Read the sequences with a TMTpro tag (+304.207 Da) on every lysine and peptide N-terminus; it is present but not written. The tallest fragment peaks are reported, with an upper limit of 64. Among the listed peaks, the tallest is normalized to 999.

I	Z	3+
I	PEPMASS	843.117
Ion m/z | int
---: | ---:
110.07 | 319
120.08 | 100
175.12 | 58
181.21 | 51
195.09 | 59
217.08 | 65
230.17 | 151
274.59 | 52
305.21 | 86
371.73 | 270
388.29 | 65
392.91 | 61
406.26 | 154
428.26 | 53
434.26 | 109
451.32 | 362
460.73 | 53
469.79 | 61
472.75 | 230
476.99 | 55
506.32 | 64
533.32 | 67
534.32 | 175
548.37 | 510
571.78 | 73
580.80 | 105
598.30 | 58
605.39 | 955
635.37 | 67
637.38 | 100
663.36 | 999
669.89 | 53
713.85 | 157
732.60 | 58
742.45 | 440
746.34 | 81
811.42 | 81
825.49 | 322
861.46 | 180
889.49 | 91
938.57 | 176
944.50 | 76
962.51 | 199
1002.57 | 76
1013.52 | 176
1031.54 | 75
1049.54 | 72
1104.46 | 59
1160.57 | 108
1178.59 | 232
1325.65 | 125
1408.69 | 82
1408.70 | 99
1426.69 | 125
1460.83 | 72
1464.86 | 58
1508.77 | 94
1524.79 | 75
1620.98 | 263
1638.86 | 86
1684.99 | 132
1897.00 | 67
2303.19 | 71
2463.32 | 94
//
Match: TGAEPTTSEFTVLM(+15.99)HGPK
Conf.: 0.99
Modifications: oxidation on M14
Matched intensity: 68%
Species: Mus musculus
Measured neutral mass: 2526.329 Da
Residues whose order the peaks leave open: G2-A3, P5-T6
Peaks accounted for:
| m/z | ion |
|---|---|
| 451.32 | y1 |
| 548.37 | y2 |
| 605.39 | y3 |
| 742.45 | y4 |
| 371.73 | y4²⁺ |
| 889.49 | y5 |
| 1002.57 | y6 |
| 406.26 | b1 |
| 534.32 | b3 |
| 663.36 | b4 |
| 861.46 | b6 |
| 962.51 | b7 |
| 1049.54 | b8 |
| 1178.59 | b9 |
| 1325.65 | b10 |
| 1426.69 | b11 |
| 1638.86 | b13 |
| 825.49 | y5-CH4SO |
| 938.57 | y6-CH4SO |
| 944.50 | b7-H2O |
| 1031.54 | b8-H2O |
| 1160.57 | b9-H2O |
| 1408.69 | b11-H2O |
| 506.32 | a3 |
| 635.37 | a4 |
| 195.09 | int HG |
| 217.08 | int SE |
| 110.07 | imm(H) |
| 120.08 | imm(F) |
| 305.21 | intact tag |

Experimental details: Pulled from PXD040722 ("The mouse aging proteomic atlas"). Sample organism: Mus musculus. The sample: strain: C57BL/6J; genotype: wild type; mixed in run: ages 6, 15, 24 and 30 months. Cleaved with trypsin. Acquisition instrument: Orbitrap Fusion Lumos.